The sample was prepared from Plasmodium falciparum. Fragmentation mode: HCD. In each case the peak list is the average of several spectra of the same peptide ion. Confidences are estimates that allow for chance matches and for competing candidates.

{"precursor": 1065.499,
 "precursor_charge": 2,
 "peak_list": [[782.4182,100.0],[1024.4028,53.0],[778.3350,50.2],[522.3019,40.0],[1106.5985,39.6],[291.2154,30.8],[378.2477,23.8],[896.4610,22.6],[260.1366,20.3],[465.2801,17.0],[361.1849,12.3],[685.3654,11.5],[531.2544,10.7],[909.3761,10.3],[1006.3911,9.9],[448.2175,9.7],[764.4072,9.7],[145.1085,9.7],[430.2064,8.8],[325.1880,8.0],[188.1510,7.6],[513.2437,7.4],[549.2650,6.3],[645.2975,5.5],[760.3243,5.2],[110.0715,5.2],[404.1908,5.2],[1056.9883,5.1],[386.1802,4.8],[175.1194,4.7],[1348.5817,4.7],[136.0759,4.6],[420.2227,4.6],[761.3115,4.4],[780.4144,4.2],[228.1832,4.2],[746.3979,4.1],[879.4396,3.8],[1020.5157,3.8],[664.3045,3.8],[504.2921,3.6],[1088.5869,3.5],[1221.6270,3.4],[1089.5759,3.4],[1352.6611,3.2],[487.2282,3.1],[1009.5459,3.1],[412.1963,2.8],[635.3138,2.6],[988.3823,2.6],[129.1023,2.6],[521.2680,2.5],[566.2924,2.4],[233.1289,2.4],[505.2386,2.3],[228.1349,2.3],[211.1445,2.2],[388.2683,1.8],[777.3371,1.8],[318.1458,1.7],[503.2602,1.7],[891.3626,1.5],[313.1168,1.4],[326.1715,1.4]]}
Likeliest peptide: [iTRAQ4plex]-DTSTNDMDPLNPYGSSK[iTRAQ4plex] (confidence 0.99)
Modifications: an iTRAQ 4-plex tag on the N-terminus and an iTRAQ 4-plex tag on K17
Calculated monoisotopic mass: 2128.9826 Da
Matched intensity: 87%
Bonds covered: 15 of 16
Order not shown by the fragments: N5-D6
Assigned peaks:
136.0759 → immonium Y
145.1085 → whole tag
211.1445 → internal-PL
228.1349 → internal-LN
260.1366 → b(1)
291.2154 → y(1)
318.1458 → internal-PYG
325.1880 → internal-PLN
326.1715 → internal-DPL
361.1849 → b(2)
378.2477 → y(2)
420.2227 → a(3)
430.2064 → b(3)-H2O
448.2175 → b(3)
465.2801 → y(3)
504.2921 → y(4)-H2O
521.2680 → a(4)
522.3019 → y(4)
531.2544 → b(4)-H2O
549.2650 → b(4)
645.2975 → b(5)-H2O
685.3654 → y(5)
760.3243 → b(6)-H2O
761.3115 → b(6)-NH3
764.4072 → y(6)-H2O
778.3350 → b(6)
782.4182 → y(6)
879.4396 → y(7)-NH3
891.3626 → b(7)-H2O
896.4610 → y(7)
909.3761 → b(7)
1006.3911 → b(8)-H2O
1009.5459 → y(8)
1024.4028 → b(8)
1056.9883 → prec-NH3²⁺
1088.5869 → y(9)-H2O
1089.5759 → y(9)-NH3
1106.5985 → y(9)
1221.6270 → y(10)
1348.5817 → b(11)
1352.6611 → y(11)